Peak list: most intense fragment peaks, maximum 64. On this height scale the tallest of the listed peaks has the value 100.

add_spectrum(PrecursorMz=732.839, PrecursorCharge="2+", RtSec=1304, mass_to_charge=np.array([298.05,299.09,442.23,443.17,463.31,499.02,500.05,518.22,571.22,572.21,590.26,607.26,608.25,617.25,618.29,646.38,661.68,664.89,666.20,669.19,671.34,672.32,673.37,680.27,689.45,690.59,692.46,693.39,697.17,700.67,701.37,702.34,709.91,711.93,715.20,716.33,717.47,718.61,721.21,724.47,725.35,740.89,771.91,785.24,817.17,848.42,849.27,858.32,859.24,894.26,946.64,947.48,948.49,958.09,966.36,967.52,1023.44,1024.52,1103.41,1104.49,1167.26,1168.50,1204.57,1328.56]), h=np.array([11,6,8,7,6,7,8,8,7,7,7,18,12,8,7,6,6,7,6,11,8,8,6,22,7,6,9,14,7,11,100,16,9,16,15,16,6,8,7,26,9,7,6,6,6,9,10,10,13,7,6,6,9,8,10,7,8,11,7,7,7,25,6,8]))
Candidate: HC[Carbamidomethyl]GYVLQPSTM[Oxidation]R
Probability: 0.55
Competing matches: HC[Carbamidomethyl]GYVLQP[Oxidation]STMR (confidence 0.15)
Measured neutral mass: 1463.663 Da
Ions assigned under the best match: 298.05 [b2] | 500.05 [b4-H2O] | 518.22 [b4] | 590.26 [y5-NH3] | 607.26 [y5] | 617.25 [b5] | 848.42 [y7] | 858.32 [b7] | 947.48 [y8] | 1024.52 [b9-H2O]

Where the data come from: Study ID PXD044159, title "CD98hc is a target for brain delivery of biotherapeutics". Sampled organism(s): Homo sapiens. Digest: trypsin. Data were collected with CID fragmentation on Orbitrap Fusion. Low-resolution MS/MS; allow 0.5 m/z on fragment masses.